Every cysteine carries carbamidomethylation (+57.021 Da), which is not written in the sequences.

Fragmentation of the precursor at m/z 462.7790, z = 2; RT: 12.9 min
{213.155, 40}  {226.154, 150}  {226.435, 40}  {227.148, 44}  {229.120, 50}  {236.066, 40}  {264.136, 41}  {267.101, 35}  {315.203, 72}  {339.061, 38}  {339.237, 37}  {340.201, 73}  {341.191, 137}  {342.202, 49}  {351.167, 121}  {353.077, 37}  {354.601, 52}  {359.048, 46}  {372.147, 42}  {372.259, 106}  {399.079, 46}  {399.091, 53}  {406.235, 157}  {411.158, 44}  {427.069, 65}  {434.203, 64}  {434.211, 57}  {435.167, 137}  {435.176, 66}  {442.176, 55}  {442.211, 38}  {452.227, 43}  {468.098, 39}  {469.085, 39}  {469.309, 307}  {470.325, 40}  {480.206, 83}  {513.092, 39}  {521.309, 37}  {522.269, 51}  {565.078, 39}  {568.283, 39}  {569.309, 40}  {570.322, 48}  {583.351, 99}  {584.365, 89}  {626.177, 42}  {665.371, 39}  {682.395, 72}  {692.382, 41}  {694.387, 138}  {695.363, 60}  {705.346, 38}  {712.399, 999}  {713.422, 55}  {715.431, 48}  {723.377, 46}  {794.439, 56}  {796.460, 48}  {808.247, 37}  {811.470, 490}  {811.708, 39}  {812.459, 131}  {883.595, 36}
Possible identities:
1. IVENPKPK (near certain)
Modified residues: none | Elemental formula: C42H73N11O12 | Precursor error: -0.6 ppm | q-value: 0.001 | Source protein: Uncharacterized protein (NEF87_002070, A0ABY6HQW4) | Residues: 8-15 | Taxon: Candidatus Lokiarchaeum
Fragment ions:
m/z 372.259: y3
m/z 469.309: y4
m/z 583.351: y5
m/z 712.399: y6
m/z 811.470: y7
m/z 406.235: y7^2+
m/z 342.202: b3
m/z 226.154: y2-H2O
m/z 694.387: y6-H2O
m/z 695.363: y6-NH3
m/z 794.439: y7-NH3
m/z 229.120: int VE

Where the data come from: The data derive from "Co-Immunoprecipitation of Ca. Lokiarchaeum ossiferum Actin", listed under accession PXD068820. Species sampled: Candidatus Lokiarchaeum ossiferum. Protease for the digest: trypsin. The experiment used timsTOF HT as its mass spectrometer.